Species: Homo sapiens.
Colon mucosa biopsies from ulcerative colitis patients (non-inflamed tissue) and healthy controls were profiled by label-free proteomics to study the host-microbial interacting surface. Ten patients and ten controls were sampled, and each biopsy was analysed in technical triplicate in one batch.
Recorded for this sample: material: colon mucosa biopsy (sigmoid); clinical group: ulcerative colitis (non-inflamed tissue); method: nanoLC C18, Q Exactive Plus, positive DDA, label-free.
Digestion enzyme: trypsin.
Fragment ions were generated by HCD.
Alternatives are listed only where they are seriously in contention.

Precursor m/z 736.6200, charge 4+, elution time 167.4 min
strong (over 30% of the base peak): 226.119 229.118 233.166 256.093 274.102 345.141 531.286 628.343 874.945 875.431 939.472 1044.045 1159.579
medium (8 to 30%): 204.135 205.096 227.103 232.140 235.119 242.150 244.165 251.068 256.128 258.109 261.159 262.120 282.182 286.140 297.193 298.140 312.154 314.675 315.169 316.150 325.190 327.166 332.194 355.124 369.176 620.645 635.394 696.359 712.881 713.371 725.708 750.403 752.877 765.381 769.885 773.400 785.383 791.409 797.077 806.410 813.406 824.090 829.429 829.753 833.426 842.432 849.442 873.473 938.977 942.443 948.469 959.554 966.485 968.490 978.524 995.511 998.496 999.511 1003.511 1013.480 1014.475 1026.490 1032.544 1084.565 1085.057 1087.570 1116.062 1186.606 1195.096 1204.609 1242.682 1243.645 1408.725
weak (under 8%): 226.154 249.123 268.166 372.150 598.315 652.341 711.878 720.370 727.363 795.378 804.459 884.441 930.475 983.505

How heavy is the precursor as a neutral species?
Result 2942.451 Da; calc: (m/z − 1.00728) × 4.

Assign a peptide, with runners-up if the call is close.
IDSAAPASGSPIQHWMVISEFQYRPR 99%

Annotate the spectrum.
y16++: 1044.05
int(DSAA): 345.14
y19++: 1159.58
int(DSA-H2O): 256.09
int(DSA): 274.10
y14++ isotope: 939.47
b2: 229.12
y13++: 874.95
y16+++: 696.36
y20++: 1195.10
b3-H2O: 298.14
y21++: 1243.65
y12++: 806.41
y21+++: 829.43
y19+++: 773.40
y11++: 713.37
y6-NH3: 849.44
y7: 995.51
y18++: 1116.06
b3: 316.15
y14++: 938.98
y20+++: 797.08
b4-H2O: 369.18
y17++: 1087.57
int(PAS): 256.13
y20-NH3++: 1186.61
int(SAAP): 327.17
y11-NH3: 1408.73
b19-NH3++: 966.49
y9++: 598.32

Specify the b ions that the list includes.
b2 and b3.

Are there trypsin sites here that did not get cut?
None.

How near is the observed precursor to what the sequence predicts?
The m/z calculates to 736.6197, so the error is +0.4 ppm.